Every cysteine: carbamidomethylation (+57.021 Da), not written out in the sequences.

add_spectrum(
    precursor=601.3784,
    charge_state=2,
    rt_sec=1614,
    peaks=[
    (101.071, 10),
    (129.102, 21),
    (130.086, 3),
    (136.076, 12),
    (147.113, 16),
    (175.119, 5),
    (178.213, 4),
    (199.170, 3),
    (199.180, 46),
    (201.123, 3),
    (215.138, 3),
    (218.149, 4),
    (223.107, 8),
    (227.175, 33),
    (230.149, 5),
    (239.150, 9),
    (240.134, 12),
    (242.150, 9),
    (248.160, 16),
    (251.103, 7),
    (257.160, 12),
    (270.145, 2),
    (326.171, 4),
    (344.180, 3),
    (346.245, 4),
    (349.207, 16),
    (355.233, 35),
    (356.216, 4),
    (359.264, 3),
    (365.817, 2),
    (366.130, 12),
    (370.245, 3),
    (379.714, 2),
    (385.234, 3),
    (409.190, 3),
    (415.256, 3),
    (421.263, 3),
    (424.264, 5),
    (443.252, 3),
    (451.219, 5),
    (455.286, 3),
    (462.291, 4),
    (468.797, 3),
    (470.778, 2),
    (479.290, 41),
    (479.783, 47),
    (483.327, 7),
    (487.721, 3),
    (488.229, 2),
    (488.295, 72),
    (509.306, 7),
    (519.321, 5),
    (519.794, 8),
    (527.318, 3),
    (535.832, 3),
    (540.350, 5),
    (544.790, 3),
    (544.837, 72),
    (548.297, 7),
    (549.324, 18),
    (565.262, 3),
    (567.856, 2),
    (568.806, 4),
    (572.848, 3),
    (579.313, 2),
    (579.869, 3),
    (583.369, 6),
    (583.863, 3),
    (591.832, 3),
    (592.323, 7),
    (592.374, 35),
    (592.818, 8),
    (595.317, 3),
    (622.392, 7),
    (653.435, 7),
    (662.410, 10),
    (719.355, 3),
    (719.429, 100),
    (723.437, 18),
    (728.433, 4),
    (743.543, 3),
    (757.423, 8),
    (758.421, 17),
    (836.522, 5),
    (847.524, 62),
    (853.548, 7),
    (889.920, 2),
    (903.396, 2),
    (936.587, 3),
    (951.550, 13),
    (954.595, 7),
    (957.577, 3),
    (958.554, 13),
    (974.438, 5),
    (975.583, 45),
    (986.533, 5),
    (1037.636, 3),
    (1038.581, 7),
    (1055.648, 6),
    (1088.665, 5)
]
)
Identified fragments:
y1: 147.113
y2: 248.160
y3: 349.207
y4: 462.291
y5: 549.324
y6: 662.410
y7: 719.429
y8: 847.524
y8++: 424.264
y9: 975.583
y9++: 488.295
y10: 1088.665
y10++: 544.837
b2: 227.175
b3: 355.233
b4: 483.327
b5: 540.350
b6: 653.435
b8: 853.548
b9: 954.595
b10: 1055.648
y1-H2O: 129.102
y1-NH3: 130.086
y2-H2O: 230.149
y8-H2O++: 415.256
y9-H2O: 957.577
y9-NH3: 958.554
y9-H2O++: 479.290
y9-NH3++: 479.783
y10-H2O++: 535.832
b7-NH3: 723.437
b8-NH3: 836.522
b9-H2O: 936.587
b9-H2O++: 468.797
b10-H2O: 1037.636
b10-H2O++: 519.321
a2: 199.180
precursor-H2O++: 592.374
internal LS: 201.123
internal IT: 215.138
internal LQ: 242.150
internal QK: 257.160
internal LQK: 370.245
immonium Q: 101.071
Ranked matches:
* ILQKGLSITTK | very high
Modifications: none | Theoretical neutral mass: 1200.7442 Da | Precursor error: -1.6 ppm | Matched intensity: 75% | Bond coverage: 10 of 10 | Observed mass: 1200.742 Da

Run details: Sample conditions: run type: standard. Ion dissociation was performed by HCD. Sample: chemically synthesised peptides.